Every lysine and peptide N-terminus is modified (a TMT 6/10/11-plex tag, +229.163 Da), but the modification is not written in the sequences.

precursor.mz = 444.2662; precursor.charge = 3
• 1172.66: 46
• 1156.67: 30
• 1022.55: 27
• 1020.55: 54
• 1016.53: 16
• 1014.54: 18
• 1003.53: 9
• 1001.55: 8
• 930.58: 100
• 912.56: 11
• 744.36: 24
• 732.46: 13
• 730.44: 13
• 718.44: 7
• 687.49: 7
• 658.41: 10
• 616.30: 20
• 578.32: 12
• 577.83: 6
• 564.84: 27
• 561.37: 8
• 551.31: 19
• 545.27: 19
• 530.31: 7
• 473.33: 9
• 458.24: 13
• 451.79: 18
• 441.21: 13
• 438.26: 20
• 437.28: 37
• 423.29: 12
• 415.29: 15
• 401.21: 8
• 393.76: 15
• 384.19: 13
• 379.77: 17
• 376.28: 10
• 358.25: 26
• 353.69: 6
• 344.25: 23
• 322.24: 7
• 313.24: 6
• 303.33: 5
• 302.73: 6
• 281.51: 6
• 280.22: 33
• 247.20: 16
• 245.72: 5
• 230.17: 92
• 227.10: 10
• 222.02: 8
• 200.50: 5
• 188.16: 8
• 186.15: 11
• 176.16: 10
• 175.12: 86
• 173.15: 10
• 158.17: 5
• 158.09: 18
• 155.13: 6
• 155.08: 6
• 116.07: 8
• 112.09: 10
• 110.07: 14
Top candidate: KQASGPER
Estimated probability: 0.99
Modified residues: only the fixed ones
Calculated monoisotopic mass: 1329.7770 Da
Precursor mass error: -0.2 ppm
Explained intensity: 49%
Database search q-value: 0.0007
From protein: Alpha-crystallin B chain (CRYAB, A0A8C0Q8G4)
Taxon: Canis lupus
Fragment ions: y1 at 175.12 | y3 at 401.21 | y4 at 458.24 | y5 at 545.27 | y6 at 616.30 | y7 at 744.36 | b2 2+ at 358.25 | b3 2+ at 393.76 | b4 2+ at 437.28 | b5 at 930.58 | b7 at 1156.67 | y1-NH3 at 158.09 | y3-NH3 at 384.19 | y4-NH3 at 441.21 | b5-H2O at 912.56 | a2 at 687.49 | parent-H2O 3+ at 438.26 | imm R-NH3 at 112.09 | intact tag at 230.17

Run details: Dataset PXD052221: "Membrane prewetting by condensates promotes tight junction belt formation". The analysed material came from Canis lupus familiaris. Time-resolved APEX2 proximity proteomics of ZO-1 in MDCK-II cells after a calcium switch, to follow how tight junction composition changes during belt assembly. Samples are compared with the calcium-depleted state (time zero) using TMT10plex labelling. The sample: strain: MDCK-II. Digest: trypsin. Tandem mass spectra were obtained on Orbitrap Fusion Lumos.